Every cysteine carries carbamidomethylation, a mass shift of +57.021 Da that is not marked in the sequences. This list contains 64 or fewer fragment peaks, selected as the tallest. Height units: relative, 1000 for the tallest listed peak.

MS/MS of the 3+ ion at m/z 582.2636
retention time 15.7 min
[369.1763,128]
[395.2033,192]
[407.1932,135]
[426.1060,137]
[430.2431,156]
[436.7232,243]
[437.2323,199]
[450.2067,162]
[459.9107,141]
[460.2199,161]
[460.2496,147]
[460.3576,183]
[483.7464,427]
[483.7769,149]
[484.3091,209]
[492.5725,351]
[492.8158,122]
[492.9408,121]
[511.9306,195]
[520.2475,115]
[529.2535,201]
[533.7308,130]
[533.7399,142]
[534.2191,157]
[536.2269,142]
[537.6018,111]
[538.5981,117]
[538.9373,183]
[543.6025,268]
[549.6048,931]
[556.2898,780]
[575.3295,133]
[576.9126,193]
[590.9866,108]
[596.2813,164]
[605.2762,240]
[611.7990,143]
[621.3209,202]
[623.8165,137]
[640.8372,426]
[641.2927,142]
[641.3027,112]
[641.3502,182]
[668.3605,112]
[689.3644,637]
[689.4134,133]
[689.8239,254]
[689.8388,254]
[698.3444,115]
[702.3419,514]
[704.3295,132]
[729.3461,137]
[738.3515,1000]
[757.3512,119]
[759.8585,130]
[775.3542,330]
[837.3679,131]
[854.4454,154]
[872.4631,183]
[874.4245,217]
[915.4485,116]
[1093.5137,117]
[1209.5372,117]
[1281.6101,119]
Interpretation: DKYEPAAVS(ph)EQGDKK, 90%
Modifications: phosphorylation on S9; Theoretical neutral mass: 1743.7717 Da; Matched intensity: 31%; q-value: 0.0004; From protein: Sodium/potassium-transporting ATPase subunit alpha-1 (ATP1A1, P05023); Taxon: Homo sapiens; Precursor neutral mass: 1743.769 Da; Order not fixed by the main ion series: D1-Y3, P5-A6, S9-K15
Annotation: 1209.5372 is y11+, 605.2762 is y11++, 407.1932 is b3+, 536.2269 is b4+, 704.3295 is b6+, 775.3542 is b7+, 874.4245 is b8+, 872.4631 is y8-H3PO4+, 436.7232 is y8-H3PO4++, 556.2898 is y11-H3PO4++, 596.2813 is y11-H2O++, 702.3419 is y13-H3PO4++, 757.3512 is b7-H2O+, 549.6048 is precursor-H3PO4+++, 369.1763 is int EPAA

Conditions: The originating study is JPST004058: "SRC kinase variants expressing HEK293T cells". The sample comes from Homo sapiens. The sample: strain: HEK293T; material: cell lysate; extract: TiO2 phosphopeptide enrichment. The sample was digested using trypsin.